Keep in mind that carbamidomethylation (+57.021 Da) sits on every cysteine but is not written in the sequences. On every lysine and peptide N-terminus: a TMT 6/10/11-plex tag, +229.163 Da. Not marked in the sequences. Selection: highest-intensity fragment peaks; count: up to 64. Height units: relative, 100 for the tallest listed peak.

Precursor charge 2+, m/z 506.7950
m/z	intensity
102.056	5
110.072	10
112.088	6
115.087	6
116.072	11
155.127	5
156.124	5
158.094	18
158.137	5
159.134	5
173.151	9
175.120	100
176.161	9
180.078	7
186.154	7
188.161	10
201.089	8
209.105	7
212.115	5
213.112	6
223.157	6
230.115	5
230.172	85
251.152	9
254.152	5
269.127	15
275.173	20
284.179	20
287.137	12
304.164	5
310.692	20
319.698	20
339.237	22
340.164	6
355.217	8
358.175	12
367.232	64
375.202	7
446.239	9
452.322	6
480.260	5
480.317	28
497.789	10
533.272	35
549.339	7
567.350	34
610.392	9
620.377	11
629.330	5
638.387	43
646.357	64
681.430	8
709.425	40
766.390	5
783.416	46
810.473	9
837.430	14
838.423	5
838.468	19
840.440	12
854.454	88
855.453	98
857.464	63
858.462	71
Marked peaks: 102.056 = immonium E, 110.072 = immonium H, 112.088 = immonium R-NH3, 158.094 = y1-NH3, 175.120 = y1, 201.089 = int AE, 230.115 = int SAA, 230.172 = tag ion, 287.137 = y2-NH3, 304.164 = y2, 310.692 = b4-H2O(2+), 319.698 = b4(2+), 339.237 = a1, 355.217 = b5(2+), 358.175 = y3-NH3, 367.232 = b1, 375.202 = y3, 446.239 = y4, 452.322 = a2, 480.317 = b2, 497.789 = precursor-H2O(2+), 533.272 = y5, 549.339 = b3-H2O, 567.350 = b3, 610.392 = a4, 620.377 = b4-H2O, 629.330 = y6-NH3, 638.387 = b4, 646.357 = y6, 681.430 = a5, 709.425 = b5, 810.473 = a6, 838.468 = b6
Best candidate: HLSAAER
Estimated probability: 0.99
Elemental formula: C40[13C]4H74N13[15N]O13; Calculated monoisotopic mass: 1011.5664 Da; Matched intensity: 56%; Cleavages seen: 6 of 6; Protein: Glutamate--tRNA ligase (gltX, Q250Q8); Position in protein: 134-140; Organism: Desulfitobacterium hafniense; Precursor neutral mass: 1011.575 Da; Order not shown by the fragments: none

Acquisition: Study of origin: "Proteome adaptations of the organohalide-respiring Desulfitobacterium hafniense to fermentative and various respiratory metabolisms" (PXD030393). The sample derives from Desulfitobacterium hafniense DCB-2. Conditions of this sample: strain: DCB-2; material: cells; extract: OFF-Gel peptide fraction; fraction: 09. Peptides were generated by digestion with trypsin. Tandem mass spectra were obtained on Orbitrap Fusion Lumos by means of HCD fragmentation.